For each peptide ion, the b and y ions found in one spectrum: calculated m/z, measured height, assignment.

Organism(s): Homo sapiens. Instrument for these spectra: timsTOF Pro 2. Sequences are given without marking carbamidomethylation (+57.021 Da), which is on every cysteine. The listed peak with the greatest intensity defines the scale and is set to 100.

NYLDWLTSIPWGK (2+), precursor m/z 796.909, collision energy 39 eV
[278.114:26] [b2]
[390.214:29] [y3]
[391.198:53] [b3]
[487.266:100] [y4]
[506.225:29] [b4]
[600.350:44] [y5]
[687.382:97] [y6]
[692.304:38] [b5]
[788.430:20] [y7]
[805.388:55] [b6]
[901.514:34] [y8]
[906.436:14] [b7]
[1087.594:78] [y9]
[1106.552:15] [b9]
[1202.620:25] [y10]
[1203.604:34] [b10]
[1315.704:36] [y11]

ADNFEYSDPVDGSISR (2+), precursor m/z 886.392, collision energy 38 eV
[301.114:100] [b3]
[448.183:55] [b4]
[462.267:56] [y4]
[519.289:50] [y5]
[577.225:45] [b5]
[634.315:34] [y6]
[733.384:50] [y7]
[740.289:77] [b6]
[827.321:50] [b7]
[830.437:74] [y8]
[942.348:35] [b8]
[945.464:43] [y9]
[1032.496:52] [y10]
[1138.469:17] [b10]
[1195.559:26] [y11]
[1324.602:25] [y12]
[1471.670:35] [y13]
[1510.633:17] [b14]

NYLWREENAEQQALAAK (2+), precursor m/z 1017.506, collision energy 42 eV
[473.308:35] [y5]
[601.367:63] [y6]
[729.425:72] [y7]
[862.421:52] [b6]
[991.463:49] [b7]
[1176.543:100] [b9]
[1433.644:41] [b11]

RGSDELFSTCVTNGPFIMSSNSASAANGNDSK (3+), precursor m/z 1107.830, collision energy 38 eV
[349.172:51] [y3]
[463.215:45] [y4]
[520.236:36] [y5]
[545.231:36] [b5]
[577.251:35] [b10++]
[611.768:100] [y13++]
[626.785:55] [b11++]
[634.279:69] [y6]
[677.309:55] [b12++]
[705.316:48] [y7]
[720.805:55] [y15++]
[734.330:76] [b13++]
[762.841:15] [b14++]
[776.353:33] [y8]
[805.384:94] [b7]
[863.385:36] [y9]
[884.902:41] [b16++]
[892.416:51] [b8]
[927.918:50] [y19++]
[934.422:15] [y10]
[941.444:71] [b17++]
[984.939:24] [y20++]
[993.464:17] [b9]
[1006.964:52] [b18++]
[1021.454:33] [y11]
[1035.463:55] [y21++]
[1050.480:34] [b19++]
[1084.997:48] [y22++]
[1135.497:28] [y12]
[1151.017:41] [b21++]
[1153.494:18] [b10]
[1194.533:31] [b22++]
[1222.529:39] [y13]
[1230.052:44] [b23++]
[1252.563:34] [b11]
[1259.053:62] [y25++]
[1309.087:43] [b25++]
[1309.562:40] [y14]
[1344.605:42] [b26++]
[1353.610:44] [b12]
[1401.626:28] [b27++]
[1440.602:27] [y15]
[1467.653:20] [b13]
[1524.675:36] [b14]
[1553.686:9] [y16]

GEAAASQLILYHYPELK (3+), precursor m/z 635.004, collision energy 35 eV
[258.108:67] [b3]
[260.197:83] [y2]
[329.146:62] [b4]
[486.292:63] [y4]
[588.327:84] [y9++]
[644.869:77] [y10++]
[649.356:100] [y5]
[752.414:74] [y12++]
[786.414:63] [y6]
[823.451:71] [y14++]
[949.478:39] [y7]
[954.525:48] [b10]
[1062.562:29] [y8]
[1175.646:94] [y9]
[1288.730:95] [y10]

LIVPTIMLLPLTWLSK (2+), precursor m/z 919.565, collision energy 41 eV
[227.175:100] [b2]
[326.244:31] [b3]
[533.308:21] [y4]
[634.356:15] [y5]
[637.428:24] [b6]
[747.440:26] [y6]
[844.493:50] [y7]
[957.577:31] [y8]
[1070.661:10] [y9]
[1201.701:16] [y10]
[1512.886:22] [y13]

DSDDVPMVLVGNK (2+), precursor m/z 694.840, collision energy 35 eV
[318.093:45] [b3]
[318.177:37] [y3]
[417.246:27] [y4]
[433.120:73] [b4]
[530.330:44] [y5]
[532.189:23] [b5]
[629.398:44] [y6]
[760.282:24] [b7]
[760.439:37] [y7]
[857.491:100] [y8]
[956.560:18] [y9]
[1071.503:22] [b10]
[1071.587:10] [y10]

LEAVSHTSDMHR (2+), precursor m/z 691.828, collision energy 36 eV
[314.171:100] [b3]
[413.239:21] [b4]
[443.218:60] [y3]
[558.245:33] [y4]
[637.330:40] [b6]
[645.277:69] [y5]
[746.325:90] [y6]
[825.410:20] [b8]
[883.384:9] [y7]
[940.437:75] [b9]
[970.416:45] [y8]
[1069.484:76] [y9]
[1140.521:45] [y10]
[1208.536:46] [b11]

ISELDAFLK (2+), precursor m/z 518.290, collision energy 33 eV
[260.197:42] [y2]
[330.166:38] [b3]
[407.265:41] [y3]
[478.302:32] [y4]
[558.277:5] [b5]
[593.329:31] [y5]
[706.413:20] [y6]
[776.383:12] [b7]
[835.456:40] [y7]
[922.488:100] [y8]

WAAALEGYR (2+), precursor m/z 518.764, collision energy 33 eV
[258.124:55] [b2]
[329.161:53] [b3]
[338.182:45] [y2]
[395.204:46] [y3]
[524.246:78] [y4]
[637.330:75] [y5]
[708.367:85] [y6]
[779.405:88] [y7]
[850.442:100] [y8]

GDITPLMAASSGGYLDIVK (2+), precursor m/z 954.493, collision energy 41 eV
[246.181:55] [y2]
[286.140:61] [b3]
[359.265:100] [y3]
[387.187:51] [b4]
[474.292:30] [y4]
[484.240:81] [b5]
[587.376:43] [y5]
[597.324:79] [b6]
[728.365:32] [b7]
[750.440:7] [y6]
[799.402:63] [b8]
[807.461:46] [y7]
[864.483:41] [y8]
[870.439:6] [b9]
[951.515:30] [y9]
[957.471:28] [b10]
[1038.547:54] [y10]
[1101.525:32] [b12]
[1109.584:39] [y11]
[1180.621:28] [y12]
[1311.661:19] [y13]
[1321.609:14] [b14]
[1434.693:17] [b15]
[1521.798:16] [y15]

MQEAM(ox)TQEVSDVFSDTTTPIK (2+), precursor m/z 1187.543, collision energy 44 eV
[260.106:64] [b2]
[357.250:100] [y3]
[389.149:84] [b3]
[660.393:44] [y6]
[836.328:67] [b7]
[862.452:34] [y8]
[965.370:76] [b8]
[1064.439:72] [b9]
[1108.589:10] [y10]
[1310.647:24] [y12]
[1365.566:23] [b12]
[1538.758:41] [y14]

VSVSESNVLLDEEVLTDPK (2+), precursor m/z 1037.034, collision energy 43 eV
[359.193:97] [y3]
[573.324:100] [y5]
[672.393:49] [y6]
[703.326:78] [b7]
[801.435:88] [y7]
[802.394:84] [b8]
[915.478:52] [b9]
[930.478:62] [y8]
[1045.505:25] [y9]
[1158.589:94] [y10]
[1271.673:29] [y11]
[1272.632:26] [b12]
[1571.816:30] [y14]